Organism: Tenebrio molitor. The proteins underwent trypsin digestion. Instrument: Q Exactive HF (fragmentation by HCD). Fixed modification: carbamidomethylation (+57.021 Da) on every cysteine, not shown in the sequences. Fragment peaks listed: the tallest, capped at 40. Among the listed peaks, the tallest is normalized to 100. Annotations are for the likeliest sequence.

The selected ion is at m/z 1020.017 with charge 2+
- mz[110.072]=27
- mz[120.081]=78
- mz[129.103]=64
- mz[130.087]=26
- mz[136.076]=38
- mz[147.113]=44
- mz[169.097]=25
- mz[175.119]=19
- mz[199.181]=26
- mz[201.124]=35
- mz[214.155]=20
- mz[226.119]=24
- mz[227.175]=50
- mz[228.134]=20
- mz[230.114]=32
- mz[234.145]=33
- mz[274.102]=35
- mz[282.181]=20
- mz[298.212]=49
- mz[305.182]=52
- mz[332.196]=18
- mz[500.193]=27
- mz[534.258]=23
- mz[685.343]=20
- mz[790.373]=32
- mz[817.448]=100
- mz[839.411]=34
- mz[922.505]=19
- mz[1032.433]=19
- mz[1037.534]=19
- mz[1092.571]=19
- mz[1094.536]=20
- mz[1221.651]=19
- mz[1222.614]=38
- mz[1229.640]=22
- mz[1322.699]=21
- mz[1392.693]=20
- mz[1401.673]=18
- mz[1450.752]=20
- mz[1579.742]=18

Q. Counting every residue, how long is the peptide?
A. It contains 17 residues.

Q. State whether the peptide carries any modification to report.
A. No, there is none to report.

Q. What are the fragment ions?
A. 147.11 -> y1 +K, 817.45 -> y7, 1092.57 -> y9 +FQ, 1229.64 -> y10 +H, 1392.69 -> y11 +Y, 274.10 -> b3 +SAD, 534.26 -> b5 +LF, 1094.54 -> b9, 129.10 -> y1-H2O, 130.09 -> y1-NH3, 110.07 -> H immonium, 120.08 -> F immonium, 136.08 -> Y immonium

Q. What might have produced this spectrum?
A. SADLFIYHFQPPFDTLK (prob. 0.99)

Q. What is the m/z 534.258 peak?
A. Assignment for m/z 534.258: b5, i.e. the first 5 residues (SADLF), charge 1+.

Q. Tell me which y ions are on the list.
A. y1, y7, y9, y10 and y11.

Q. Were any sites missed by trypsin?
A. There are none.

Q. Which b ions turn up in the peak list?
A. b3, b5 and b9.